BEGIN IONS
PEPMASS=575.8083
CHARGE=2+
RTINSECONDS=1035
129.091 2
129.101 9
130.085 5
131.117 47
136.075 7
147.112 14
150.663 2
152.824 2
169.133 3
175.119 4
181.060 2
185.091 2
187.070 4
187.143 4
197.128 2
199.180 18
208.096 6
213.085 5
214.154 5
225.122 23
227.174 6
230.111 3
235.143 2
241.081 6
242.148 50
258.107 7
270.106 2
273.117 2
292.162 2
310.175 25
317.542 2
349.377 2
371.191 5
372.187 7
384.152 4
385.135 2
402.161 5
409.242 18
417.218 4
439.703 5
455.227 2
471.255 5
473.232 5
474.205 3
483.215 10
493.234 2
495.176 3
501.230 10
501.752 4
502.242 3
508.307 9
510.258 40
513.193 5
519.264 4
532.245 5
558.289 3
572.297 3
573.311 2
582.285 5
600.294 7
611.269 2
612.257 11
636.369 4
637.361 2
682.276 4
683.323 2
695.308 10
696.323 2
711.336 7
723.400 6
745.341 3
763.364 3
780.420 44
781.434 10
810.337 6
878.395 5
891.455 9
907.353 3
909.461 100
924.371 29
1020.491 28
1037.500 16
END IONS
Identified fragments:
  147.112 y1
  310.175 y2
  409.242 y3
  508.307 y4
  636.369 y5
  723.400 y6
  780.420 y7
  909.461 y8
  519.264 y9^2+
  242.148 b2
  371.191 b3
  129.101 y1-H2O
  130.085 y1-NH3
  292.162 y2-H2O
  891.455 y8-H2O
  1020.491 y9-NH3
  510.258 y9-H2O^2+
  225.122 b2-NH3
  214.154 a2
  187.070 int(EG)
  230.111 int(QE-CO)
  258.107 int(QE)
  273.117 int(GSQ)
  372.187 int(GSQV)
  402.161 int(QEGS)
  136.075 imm Y
Candidates:
  IQEGSQVVYK (prob. 99%)
Formula: C51H83N13O17; Monoisotopic mass: 1149.6030 Da; Mass error: -0.8 ppm; Explained intensity: 58%; Observed mass: 1149.602 Da

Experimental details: Digested with trypsin. The fragmentation method was HCD, and the measurements were made on Orbitrap Exploris 480.